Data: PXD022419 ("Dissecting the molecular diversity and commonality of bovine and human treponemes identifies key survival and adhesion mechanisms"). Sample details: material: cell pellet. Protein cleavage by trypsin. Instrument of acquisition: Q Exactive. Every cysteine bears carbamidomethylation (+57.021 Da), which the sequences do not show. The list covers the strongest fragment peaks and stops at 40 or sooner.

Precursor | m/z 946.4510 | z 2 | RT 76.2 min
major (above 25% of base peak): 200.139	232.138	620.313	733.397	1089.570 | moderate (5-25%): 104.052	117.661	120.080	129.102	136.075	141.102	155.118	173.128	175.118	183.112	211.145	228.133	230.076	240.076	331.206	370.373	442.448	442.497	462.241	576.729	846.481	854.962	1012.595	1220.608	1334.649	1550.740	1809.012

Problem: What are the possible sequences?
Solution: NINDTNMNELISAMVGR (very strong, 99%)

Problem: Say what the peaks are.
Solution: 104.052 = imm M, 175.118 = y1, 200.139 = a2, 228.133 = b2, 230.076 = ND internal, 232.138 = y2, 331.206 = y3, 462.241 = y4, 620.313 = y6, 733.397 = y7, 846.481 = y8, 1089.570 = y10, 1220.608 = y11, 1334.649 = y12, 1550.740 = y14

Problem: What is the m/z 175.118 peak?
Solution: m/z 175.118 is identified as y1, representing the last residue (R), charge 1+.